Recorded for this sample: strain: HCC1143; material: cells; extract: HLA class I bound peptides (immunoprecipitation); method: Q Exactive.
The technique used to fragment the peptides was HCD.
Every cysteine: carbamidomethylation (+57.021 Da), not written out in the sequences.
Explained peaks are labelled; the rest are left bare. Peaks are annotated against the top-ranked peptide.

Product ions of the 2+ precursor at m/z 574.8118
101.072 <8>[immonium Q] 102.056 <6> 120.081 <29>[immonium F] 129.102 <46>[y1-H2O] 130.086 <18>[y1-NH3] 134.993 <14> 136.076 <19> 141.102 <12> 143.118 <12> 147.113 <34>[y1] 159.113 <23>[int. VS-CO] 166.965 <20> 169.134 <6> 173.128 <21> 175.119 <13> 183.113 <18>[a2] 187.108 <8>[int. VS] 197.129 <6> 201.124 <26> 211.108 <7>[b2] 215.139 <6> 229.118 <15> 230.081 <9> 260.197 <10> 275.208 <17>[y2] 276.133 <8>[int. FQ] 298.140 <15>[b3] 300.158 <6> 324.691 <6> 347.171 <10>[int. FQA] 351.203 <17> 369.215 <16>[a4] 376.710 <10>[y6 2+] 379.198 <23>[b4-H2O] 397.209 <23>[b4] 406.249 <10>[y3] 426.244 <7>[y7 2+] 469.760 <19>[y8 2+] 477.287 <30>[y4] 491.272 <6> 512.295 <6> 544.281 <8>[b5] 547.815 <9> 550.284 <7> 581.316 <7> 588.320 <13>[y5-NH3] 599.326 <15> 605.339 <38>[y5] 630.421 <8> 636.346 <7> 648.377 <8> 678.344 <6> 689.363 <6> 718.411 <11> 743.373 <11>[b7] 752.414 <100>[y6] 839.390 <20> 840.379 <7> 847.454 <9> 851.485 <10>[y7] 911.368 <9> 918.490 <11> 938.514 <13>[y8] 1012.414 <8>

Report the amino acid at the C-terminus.
That is lysine (K).

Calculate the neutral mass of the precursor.
Result 1147.609 Da; calc: (m/z − 1.00728) × 2.

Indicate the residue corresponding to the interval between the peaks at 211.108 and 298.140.
Gap 87.032: serine (S), residue mass 87.032.

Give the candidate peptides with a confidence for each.
(pyro)-QVSVFQAMKK
Match probability: 99%

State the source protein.
Epiplakin (EPPK1, P58107), residues 1019 to 1028.